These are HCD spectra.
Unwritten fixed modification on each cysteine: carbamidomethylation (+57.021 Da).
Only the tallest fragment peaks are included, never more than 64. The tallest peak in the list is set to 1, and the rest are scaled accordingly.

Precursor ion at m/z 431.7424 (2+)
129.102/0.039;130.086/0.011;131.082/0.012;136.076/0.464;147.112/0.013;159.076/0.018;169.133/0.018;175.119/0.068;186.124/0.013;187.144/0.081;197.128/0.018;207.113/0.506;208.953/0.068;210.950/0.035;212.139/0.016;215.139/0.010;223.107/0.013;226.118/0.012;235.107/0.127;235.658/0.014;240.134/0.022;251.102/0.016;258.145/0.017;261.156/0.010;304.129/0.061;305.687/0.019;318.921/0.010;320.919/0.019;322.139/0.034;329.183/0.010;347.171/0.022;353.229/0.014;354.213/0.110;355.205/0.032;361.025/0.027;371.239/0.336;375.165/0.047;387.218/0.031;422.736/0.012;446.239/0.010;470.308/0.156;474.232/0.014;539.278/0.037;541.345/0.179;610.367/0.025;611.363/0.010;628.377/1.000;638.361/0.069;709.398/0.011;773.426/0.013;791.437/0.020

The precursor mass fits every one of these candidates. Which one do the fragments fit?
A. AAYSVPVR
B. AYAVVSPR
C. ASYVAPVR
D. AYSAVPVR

Option D, AYSAVPVR. Totals of matched b and y ions: 5 for A, 4 for B, 6 for C and 9 for D.

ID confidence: near certain
What each peak is: 131.082 internal-SA-CO | 136.076 Imm-Y | 159.076 internal-SA | 169.133 internal-VP-CO | 175.119 y1 | 197.128 internal-VP | 207.113 a2 | 223.107 internal-YS-CO | 235.107 b2 | 235.658 y4^2+ | 240.134 internal-SAV-H2O | 251.102 internal-YS | 258.145 internal-SAV | 304.129 b3-H2O | 305.687 y6-H2O^2+ | 322.139 b3 | 353.229 y3-H2O | 354.213 y3-NH3 | 371.239 y3 | 375.165 b4-H2O | 387.218 y7-H2O^2+ | 422.736 precursor-H2O^2+ | 470.308 y4 | 474.232 b5-H2O | 541.345 y5 | 610.367 y6-H2O | 628.377 y6 | 773.426 y7-H2O | 791.437 y7